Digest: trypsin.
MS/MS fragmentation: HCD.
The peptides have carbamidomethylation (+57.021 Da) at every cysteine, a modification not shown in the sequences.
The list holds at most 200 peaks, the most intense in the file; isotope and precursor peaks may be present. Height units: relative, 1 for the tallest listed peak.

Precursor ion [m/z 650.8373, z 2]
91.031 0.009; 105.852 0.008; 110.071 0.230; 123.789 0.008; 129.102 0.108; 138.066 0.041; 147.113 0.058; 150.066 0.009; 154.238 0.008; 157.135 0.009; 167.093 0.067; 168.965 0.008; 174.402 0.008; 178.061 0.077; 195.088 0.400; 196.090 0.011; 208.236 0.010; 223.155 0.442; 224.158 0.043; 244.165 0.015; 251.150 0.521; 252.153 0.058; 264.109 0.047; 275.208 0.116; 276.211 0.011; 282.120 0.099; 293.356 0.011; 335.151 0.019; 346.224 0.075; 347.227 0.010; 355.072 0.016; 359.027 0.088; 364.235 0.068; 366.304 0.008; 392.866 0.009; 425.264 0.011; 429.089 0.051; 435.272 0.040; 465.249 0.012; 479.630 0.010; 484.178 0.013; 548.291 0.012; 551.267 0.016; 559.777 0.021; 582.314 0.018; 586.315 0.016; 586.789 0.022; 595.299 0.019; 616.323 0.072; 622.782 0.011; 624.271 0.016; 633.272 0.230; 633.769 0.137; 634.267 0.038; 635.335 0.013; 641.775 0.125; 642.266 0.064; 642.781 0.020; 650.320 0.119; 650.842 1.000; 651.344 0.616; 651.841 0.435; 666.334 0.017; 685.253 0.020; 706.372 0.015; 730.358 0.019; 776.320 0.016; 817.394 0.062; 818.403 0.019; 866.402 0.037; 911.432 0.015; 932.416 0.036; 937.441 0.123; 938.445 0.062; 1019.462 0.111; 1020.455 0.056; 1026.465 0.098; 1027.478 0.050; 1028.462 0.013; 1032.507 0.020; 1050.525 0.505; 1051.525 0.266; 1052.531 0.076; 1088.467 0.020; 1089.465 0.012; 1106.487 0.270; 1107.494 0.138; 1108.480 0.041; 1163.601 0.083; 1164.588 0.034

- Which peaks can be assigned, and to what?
  y1+ (147.113) | y2+ (275.208) | y6+ (635.335) | y7+ (706.372) | y8+ (866.402) | y9+ (937.441) | y10+ (1050.525) | y11+ (1163.601) | y11++ (582.314) | b2+ (251.150) | b3+ (364.235) | b4+ (435.272) | b5+ (595.299) | b6+ (666.334) | b9+ (911.432) | b10+ (1026.465) | y1-H2O+ (129.102) | y10-H2O+ (1032.507) | b3-H2O+ (346.224) | a2+ (223.155) | immonium H (110.071) | a2+ M+1 (224.158) | b2+ M+1 (252.153) | y2+ M+1 (276.211) | b3-H2O+ M+1 (347.227) | y9+ M+1 (938.445) | y10+ M+1 (1051.525) | y10+ M+2 (1052.531)

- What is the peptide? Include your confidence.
  HILACASASDKK (99%)

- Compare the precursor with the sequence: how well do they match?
  The m/z calculates to 650.8375, so the error is -0.4 ppm.

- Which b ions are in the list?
  b2, b3, b4, b5, b6, b9 and b10.

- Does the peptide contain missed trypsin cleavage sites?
  Number missed: 1, directly after K11.

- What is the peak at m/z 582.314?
  Ion: y11++. m/z: 582.314. Corresponds to the last 11 residues (ILACASASDKK), charge 2+.